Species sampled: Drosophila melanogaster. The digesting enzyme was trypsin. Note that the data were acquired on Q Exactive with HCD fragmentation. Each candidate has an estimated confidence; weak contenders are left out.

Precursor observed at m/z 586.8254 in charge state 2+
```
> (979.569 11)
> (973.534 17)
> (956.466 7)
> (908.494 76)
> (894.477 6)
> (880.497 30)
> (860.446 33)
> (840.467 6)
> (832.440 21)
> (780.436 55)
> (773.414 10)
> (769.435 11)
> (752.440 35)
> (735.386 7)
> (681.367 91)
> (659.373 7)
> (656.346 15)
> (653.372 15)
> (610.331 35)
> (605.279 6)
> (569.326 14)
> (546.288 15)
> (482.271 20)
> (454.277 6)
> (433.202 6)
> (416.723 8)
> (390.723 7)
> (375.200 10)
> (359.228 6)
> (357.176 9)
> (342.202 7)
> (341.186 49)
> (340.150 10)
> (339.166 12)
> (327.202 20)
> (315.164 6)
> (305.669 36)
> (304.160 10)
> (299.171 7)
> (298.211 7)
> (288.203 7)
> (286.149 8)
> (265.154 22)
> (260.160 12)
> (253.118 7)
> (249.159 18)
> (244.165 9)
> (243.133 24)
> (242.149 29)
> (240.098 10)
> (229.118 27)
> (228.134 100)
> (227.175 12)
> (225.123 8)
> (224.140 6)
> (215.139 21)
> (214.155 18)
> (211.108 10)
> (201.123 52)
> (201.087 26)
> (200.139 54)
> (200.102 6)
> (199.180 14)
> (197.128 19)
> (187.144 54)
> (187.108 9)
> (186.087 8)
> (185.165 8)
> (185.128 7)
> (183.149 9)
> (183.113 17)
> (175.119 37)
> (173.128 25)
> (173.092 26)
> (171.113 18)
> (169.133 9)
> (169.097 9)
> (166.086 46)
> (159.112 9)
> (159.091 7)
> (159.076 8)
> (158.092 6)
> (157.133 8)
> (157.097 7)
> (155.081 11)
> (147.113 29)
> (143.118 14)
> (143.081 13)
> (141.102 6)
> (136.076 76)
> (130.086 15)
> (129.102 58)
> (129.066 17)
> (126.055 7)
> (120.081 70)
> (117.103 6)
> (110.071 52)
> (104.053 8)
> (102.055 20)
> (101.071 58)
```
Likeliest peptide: REPVQAVQVF
Posterior probability: 99%
PTMs: none | Mass error: +1.1 ppm | Intensity explained: 36% | Bonds covered: 7 of 9 | Measured neutral mass: 1171.636 Da | Termini: one end was not made by the enzyme
Peak annotations: 101.07 -> Imm-Q; 102.06 -> Imm-E; 120.08 -> Imm-F; 166.09 -> y1; 265.15 -> y2; 286.15 -> b2; 299.17 -> internal VQA; 305.67 -> b5²⁺; 327.20 -> internal VQV; 341.19 -> b6²⁺; 375.20 -> y3-H2O; 390.72 -> b7²⁺; 454.28 -> a4; 482.27 -> b4; 546.29 -> y5-NH3; 610.33 -> b5; 653.37 -> a6; 681.37 -> b6; 752.44 -> a7; 773.41 -> y7-NH3; 780.44 -> b7; 880.50 -> a8; 908.49 -> b8